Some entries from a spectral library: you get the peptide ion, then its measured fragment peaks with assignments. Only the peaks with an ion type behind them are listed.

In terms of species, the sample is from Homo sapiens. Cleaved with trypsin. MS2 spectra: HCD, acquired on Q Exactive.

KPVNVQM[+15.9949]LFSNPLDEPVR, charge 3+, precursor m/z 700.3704
1) 101.071,"8.8" imm Q
2) 120.081,"100.0" imm F
3) 169.134,"5.8" int(PV-CO)
4) 175.119,"19.5" y1
5) 183.149,"21.8" int(PL-CO)
6) 197.129,"6.3" int(PV)
7) 202.083,"5.9" int(SN)
8) 211.144,"7.0" int(PL)
9) 212.104,"6.8" int(NP)
10) 214.118,"6.7" int(VN)
11) 228.135,"14.9" int(VQ)
12) 325.224,"5.0" b3
13) 326.171,"7.5" int(PLD)
14) 333.700,"4.9" b6^2
15) 354.213,"4.5" y3-NH3
16) 371.239,"25.5" y3
17) 407.219,"6.0" b7^2
18) 413.228,"24.3" y7^2
19) 463.762,"6.7" b8^2
20) 500.284,"34.6" y4
21) 615.314,"43.5" y5
22) 666.396,"8.0" b6
23) 728.393,"18.7" y6
24) 749.430,"7.2" b7-CH4SO
25) 813.429,"18.0" b7
26) 825.449,"82.9" y7
27) 926.512,"17.7" b8
28) 939.488,"20.0" y8
29) 1026.521,"33.6" y9
ID confidence: 0.99